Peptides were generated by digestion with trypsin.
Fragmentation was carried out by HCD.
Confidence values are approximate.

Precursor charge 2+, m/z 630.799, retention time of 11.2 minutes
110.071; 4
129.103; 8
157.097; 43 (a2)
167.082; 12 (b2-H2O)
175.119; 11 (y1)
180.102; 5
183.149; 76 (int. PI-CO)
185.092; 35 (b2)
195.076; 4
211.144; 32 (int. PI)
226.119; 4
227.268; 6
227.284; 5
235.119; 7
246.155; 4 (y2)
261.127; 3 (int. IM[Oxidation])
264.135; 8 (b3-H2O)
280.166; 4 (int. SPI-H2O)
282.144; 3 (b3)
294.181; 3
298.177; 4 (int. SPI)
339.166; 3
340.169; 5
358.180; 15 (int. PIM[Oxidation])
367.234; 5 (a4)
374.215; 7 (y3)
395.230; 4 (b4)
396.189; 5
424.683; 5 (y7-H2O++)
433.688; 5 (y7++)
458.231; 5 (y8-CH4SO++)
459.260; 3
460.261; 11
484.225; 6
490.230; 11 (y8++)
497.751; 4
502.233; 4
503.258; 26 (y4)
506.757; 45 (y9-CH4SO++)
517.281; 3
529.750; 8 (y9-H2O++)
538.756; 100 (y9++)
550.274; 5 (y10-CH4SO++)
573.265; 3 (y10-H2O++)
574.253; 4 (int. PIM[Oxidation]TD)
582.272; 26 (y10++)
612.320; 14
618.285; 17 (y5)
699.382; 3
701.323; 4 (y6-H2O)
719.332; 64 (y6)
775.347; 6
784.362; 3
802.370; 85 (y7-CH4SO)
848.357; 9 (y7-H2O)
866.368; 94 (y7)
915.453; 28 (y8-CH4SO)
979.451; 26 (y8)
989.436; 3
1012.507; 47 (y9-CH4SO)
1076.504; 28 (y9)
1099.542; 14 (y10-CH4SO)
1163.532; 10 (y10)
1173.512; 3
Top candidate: PSPIM[Oxidation]TDEQAR
How sure: very high, 99%
Close rivals: none
Calculated monoisotopic mass: 1259.5816 Da | Bonds covered: 10 of 10 | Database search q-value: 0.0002 | Measured neutral mass: 1259.583 Da | Stretches of unproven order: none